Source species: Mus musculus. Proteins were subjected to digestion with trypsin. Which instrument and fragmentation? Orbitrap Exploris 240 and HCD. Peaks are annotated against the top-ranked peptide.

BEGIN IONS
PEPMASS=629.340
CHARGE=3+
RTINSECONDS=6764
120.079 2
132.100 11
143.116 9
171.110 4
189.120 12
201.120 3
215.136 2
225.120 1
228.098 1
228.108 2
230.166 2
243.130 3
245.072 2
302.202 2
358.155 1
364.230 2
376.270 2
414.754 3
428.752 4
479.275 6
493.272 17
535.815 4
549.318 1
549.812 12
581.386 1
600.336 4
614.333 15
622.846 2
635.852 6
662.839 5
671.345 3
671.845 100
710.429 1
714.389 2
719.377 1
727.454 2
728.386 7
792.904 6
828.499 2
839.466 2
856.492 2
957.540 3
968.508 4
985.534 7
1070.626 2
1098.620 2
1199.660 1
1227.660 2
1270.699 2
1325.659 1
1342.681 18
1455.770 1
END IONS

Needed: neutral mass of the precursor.
Multiplying (m/z − 1.00728) by 3 gives a neutral mass of 1884.998 Da.

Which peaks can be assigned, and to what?
132.100 y1
189.120 y2
302.202 y3
727.454 b4
364.230 b4²⁺
856.492 b5
428.752 b5²⁺
985.534 b6
493.272 b6²⁺
1098.620 b7
549.812 b7²⁺
1227.660 b8
614.333 b8²⁺
1342.681 b9
671.845 b9²⁺
1455.770 b10
728.386 b10²⁺
792.904 b11²⁺
171.110 y2-H2O
581.386 b3-NH3
710.429 b4-NH3
839.466 b5-NH3
968.508 b6-NH3
1325.659 b9-NH3
662.839 b9-H2O²⁺
719.377 b10-H2O²⁺
828.499 a5
957.540 a6
1070.626 a7
1199.660 a8
215.136 LE-CO internal
225.120 LE-H2O internal
243.130 LE internal
245.072 ED internal
358.155 LED internal
230.166 whole tag

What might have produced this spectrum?
(tmt)-RVLEEELEDLELGL (prob. 99%)

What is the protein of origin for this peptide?
Partner of Y14 and mago (Pym1, Q8CHP5), residues 190 to 203.

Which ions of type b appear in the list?
b4, b5, b6, b7, b8, b9, b10 and b11.

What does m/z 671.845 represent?
You are looking at b9²⁺ at m/z 671.845, which corresponds to the first 9 residues (RVLEEELED), charge 2+.

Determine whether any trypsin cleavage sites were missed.
1, on the C-terminal side of R1.